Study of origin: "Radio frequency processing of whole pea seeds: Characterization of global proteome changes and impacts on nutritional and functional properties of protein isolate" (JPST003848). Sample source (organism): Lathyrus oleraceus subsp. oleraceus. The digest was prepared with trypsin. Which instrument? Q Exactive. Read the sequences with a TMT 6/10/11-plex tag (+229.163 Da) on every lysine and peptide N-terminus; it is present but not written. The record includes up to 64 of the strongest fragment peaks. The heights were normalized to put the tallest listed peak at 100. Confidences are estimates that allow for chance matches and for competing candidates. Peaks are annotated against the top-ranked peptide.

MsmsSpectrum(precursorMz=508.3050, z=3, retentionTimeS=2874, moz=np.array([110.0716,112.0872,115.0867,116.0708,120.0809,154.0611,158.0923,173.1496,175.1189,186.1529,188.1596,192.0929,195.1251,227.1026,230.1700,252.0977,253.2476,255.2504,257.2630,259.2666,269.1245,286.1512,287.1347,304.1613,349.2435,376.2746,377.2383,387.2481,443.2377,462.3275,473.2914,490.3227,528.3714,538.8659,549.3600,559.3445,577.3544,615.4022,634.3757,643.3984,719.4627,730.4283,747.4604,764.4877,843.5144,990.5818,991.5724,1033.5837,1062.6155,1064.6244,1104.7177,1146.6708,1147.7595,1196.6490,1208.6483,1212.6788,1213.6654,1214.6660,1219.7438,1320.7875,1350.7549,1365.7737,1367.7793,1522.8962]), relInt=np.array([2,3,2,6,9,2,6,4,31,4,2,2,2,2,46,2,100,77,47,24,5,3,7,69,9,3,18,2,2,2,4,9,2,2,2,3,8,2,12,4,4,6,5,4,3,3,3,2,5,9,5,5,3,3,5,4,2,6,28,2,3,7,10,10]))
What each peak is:
112.0872 → R-NH3 immonium
120.0809 → F immonium
158.0923 → y1-NH3
175.1189 → y1
230.1700 → tag ion
286.1512 → y2-H2O
287.1347 → y2-NH3
304.1613 → y2
349.2435 → a1
377.2383 → b1
462.3275 → a2
490.3227 → b2
528.3714 → int(GLK)
549.3600 → a3
559.3445 → b3-H2O
577.3544 → b3
615.4022 → int(SGLK)
634.3757 → b4
643.3984 → int(GLKD)
719.4627 → a5
747.4604 → b5
1033.5837 → y7
1104.7177 → b6
1146.6708 → y8
1219.7438 → b7
1522.8962 → precursor
Top candidate: FLSGLKDER (prob. 0.99)
Modified residues: only the fixed ones | Elemental formula: C63[13C]8H117N15[15N]2O19 | Theoretical neutral mass: 1521.8921 Da | Matched intensity: 45% | Bond coverage: 8 of 8 | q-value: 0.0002 | Protein match: 6-phosphogluconate dehydrogenase, decarboxylating (KIW84_035858, A0A9D4Y793) | Position in protein: 294-302 | Taxon: Pisum sativum | Measured neutral mass: 1521.893 Da